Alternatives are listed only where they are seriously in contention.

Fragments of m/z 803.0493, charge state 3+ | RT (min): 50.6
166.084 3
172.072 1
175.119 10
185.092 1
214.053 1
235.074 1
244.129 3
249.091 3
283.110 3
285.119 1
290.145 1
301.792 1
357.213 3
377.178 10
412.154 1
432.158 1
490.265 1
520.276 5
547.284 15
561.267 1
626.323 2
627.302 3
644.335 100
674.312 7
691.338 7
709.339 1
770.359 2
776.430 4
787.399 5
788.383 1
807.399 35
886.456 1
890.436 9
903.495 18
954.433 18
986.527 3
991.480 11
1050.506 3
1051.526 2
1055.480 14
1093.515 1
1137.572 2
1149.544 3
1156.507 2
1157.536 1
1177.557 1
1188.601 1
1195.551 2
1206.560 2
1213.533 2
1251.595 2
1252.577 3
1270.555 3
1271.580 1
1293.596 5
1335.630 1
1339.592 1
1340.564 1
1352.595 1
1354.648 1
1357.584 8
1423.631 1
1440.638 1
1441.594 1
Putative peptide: KDLYGNIVM[+15.9949]SGGTTM[+15.9949]YPGLSDR (prob. 99%)
PTMs: oxidation on M9 and oxidation on M15 | Molecular formula: C102H163N27O36S2 | Precursor mass error: +2.7 ppm | Matched intensity: 88% | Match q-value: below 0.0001 | Observed mass: 2406.126 Da
What each peak is: 172.072 = internal GN, 175.119 = y1, 235.074 = internal M[+15.9949]S, 244.129 = b2, 249.091 = internal TM[+15.9949], 290.145 = y2, 357.213 = b3, 377.178 = y3, 412.154 = internal TM[+15.9949]Y, 490.265 = y4, 520.276 = b4, 547.284 = y5, 626.323 = y6-H2O, 627.302 = y6-NH3, 644.335 = y6, 674.312 = b6-NH3, 691.338 = b6, 787.399 = b7-NH3, 807.399 = y7, 886.456 = b8-NH3, 890.436 = y8-CH4SO, 903.495 = b8, 954.433 = y8, 986.527 = b9-CH4SO, 991.480 = y9-CH4SO, 1050.506 = b20-H2O(2+), 1055.480 = y9, 1137.572 = b10, 1149.544 = y11-CH4SO, 1177.557 = b11-NH3, 1195.551 = y11-H2O, 1213.533 = y11, 1251.595 = b12, 1252.577 = y12-H2O, 1270.555 = y12, 1335.630 = b13-NH3, 1339.592 = y13-H2O, 1340.564 = y13-NH3, 1357.584 = y13, 1440.638 = y14-CH4SO

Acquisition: The specimen is from Sordaria macrospora. Sample conditions: strain: R19027 (wild type); genotype: wild type; genome: PRJNA391581; material: mycelium; time: 7 days; medium: BMM liquid medium; method: trypsin digestion, pH 8. Proteins were digested with trypsin.